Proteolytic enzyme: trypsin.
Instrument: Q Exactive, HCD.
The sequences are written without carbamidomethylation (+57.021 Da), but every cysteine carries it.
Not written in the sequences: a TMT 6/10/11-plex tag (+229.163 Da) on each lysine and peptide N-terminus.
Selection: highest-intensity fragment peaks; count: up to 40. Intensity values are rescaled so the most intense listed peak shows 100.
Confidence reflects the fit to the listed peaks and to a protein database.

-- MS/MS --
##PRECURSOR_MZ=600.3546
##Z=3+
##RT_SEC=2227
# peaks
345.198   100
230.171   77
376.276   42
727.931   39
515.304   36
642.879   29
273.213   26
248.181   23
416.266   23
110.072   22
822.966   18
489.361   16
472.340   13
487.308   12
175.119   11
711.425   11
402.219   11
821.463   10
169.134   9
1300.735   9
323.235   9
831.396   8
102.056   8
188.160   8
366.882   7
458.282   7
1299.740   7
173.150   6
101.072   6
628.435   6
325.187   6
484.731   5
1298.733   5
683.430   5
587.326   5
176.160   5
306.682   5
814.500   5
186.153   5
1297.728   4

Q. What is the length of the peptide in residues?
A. Number of residues: 12.

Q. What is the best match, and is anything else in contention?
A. N(deam)GLPVQEGERLK
Posterior probability: 99%

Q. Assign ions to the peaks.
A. 101.072 = imm Q, 102.056 = imm E, 230.171 = tag ion, 323.235 = y3 2+, 325.187 = PVQ internal, 345.198 = b1, 376.276 = y1, 402.219 = b2, 416.266 = y5 2+, 487.308 = a3, 489.361 = y2, 515.304 = b3, 628.435 = y3-NH3, 642.879 = y9 2+, 683.430 = a5, 711.425 = b5, 727.931 = y11 2+, 814.500 = y5-NH3